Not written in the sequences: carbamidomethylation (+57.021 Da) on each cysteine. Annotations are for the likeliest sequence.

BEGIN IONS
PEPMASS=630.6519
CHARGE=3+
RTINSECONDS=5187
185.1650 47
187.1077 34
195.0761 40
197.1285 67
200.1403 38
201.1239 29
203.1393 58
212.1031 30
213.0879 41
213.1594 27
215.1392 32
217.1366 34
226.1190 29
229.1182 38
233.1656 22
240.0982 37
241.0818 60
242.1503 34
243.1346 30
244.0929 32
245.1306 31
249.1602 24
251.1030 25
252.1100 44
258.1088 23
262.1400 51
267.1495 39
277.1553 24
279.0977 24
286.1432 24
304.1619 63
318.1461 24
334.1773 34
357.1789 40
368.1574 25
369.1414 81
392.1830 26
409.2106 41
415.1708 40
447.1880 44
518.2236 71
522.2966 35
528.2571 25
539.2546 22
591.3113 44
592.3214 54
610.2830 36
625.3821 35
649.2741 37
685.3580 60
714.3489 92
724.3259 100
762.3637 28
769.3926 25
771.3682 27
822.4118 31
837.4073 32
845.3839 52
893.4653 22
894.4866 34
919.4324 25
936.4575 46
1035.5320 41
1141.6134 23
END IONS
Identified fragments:
y2 +DK: 262.1400
y3 +F: 409.2106
y4 +L: 522.2966
y5 +Y: 685.3580
y6 +H: 822.4118
y7 +N: 936.4575
y8 +V: 1035.5320
b2 +QE: 258.1088
y3-NH3: 392.1830
y5-H2O²⁺: 334.1773
y7-NH3: 919.4324
b2-H2O: 240.0982
b2-NH3: 241.0818
b3-H2O: 368.1574
b3-NH3: 369.1414
b5-H2O: 610.2830
b6-H2O: 724.3259
b7-H2O: 837.4073
int(LEN): 357.1789
int(NHY): 415.1708
int(NHYL): 528.2571
int(YLFD): 539.2546
Potential peptides:
* QEQLENLVNHYLFDK (almost certain, 99%)
Elemental formula: C85H128N22O27
Theoretical neutral mass: 1888.9319 Da
Share of listed intensity explained: 37%
Neutral mass: 1888.934 Da
Order not fixed by the main ion series: Q1-E2, Q3-L7, D14-K15

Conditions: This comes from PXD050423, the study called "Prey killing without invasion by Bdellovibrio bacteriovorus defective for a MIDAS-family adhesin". Conditions of this sample: organism: Escherichia coli prey with Bdellovibrio bacteriovorus predator; strain: B. bacteriovorus HD100 Δbd0875 on E. coli S17-1; material: empty bdelloplasts enriched by Percoll gradient; genotype: predator deletion of bd0875 (MIDAS adhesin). The sample was digested using trypsin. Tandem mass spectra were obtained on Q Exactive by means of HCD fragmentation.